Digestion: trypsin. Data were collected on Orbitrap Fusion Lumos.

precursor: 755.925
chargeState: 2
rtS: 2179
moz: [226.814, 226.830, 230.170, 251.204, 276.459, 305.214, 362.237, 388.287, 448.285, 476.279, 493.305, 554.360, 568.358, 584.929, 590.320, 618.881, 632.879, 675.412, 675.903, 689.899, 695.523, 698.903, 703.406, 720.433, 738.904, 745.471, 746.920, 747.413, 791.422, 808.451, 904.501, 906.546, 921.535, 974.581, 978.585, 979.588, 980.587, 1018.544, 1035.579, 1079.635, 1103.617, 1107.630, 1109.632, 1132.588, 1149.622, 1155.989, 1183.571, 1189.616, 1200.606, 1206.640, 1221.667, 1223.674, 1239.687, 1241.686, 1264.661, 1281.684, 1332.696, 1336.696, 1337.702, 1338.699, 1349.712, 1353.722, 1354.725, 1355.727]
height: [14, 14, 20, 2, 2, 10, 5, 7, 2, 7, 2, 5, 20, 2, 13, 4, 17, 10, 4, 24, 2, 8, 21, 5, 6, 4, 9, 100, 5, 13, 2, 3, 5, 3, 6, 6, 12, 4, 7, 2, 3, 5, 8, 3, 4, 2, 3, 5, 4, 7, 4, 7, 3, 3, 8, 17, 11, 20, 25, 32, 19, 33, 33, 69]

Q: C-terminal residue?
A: N, that is, asparagine.

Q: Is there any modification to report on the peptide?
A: Yes: a TMTpro tag on the N-terminus and a TMTpro tag on K5.

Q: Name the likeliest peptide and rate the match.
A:
1) [TMTpro]-GNNLK[TMTpro]ENN [very high, 99%]

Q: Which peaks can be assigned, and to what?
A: 808.451 [y4] | 921.535 [y5] | 1035.579 [y6] | 1149.622 [y7] | 362.237 [b1] | 476.279 [b2] | 590.320 [b3] | 703.406 [b4] | 568.358 [b5^2] | 632.879 [b6^2] | 689.899 [b7^2] | 791.422 [y4-17] | 904.501 [y5-17] | 1018.544 [y6-17] | 1132.588 [y7-17] | 448.285 [a2] | 675.412 [a4] | 746.920 [precursor-18^2] | 747.413 [precursor-17^2] | 305.214 [tag ion]

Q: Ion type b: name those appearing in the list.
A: b1, b2, b3, b4, b5, b6 and b7.

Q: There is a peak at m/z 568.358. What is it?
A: m/z: 568.358 | Ion: b5^2 | Description: the first 5 residues (GNNLK), charge 2+

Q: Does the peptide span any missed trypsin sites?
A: 1 altogether: after K5.

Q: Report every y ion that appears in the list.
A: y4, y5, y6 and y7.